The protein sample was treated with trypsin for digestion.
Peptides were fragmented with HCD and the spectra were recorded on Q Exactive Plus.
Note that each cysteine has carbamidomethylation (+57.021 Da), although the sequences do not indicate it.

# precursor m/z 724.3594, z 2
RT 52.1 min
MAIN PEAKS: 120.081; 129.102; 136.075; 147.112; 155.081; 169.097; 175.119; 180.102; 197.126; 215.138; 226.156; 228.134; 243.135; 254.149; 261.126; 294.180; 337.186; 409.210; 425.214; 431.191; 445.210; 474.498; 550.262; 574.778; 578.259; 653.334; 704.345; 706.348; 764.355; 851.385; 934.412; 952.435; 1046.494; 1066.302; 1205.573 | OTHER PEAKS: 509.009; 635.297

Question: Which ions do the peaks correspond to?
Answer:
120.08,imm(F)
129.10,y1-H2O
147.11,y1
155.08,int GP
197.13,int PV
215.14,a2
243.14,b2
254.15,int GPV
409.21,y3
574.78,y11(2+)
764.36,y7
851.39,y8
934.41,y9-H2O
952.44,y9
1205.57,y12

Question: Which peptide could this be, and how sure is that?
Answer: IEGPVTSPNGSFDK (99%)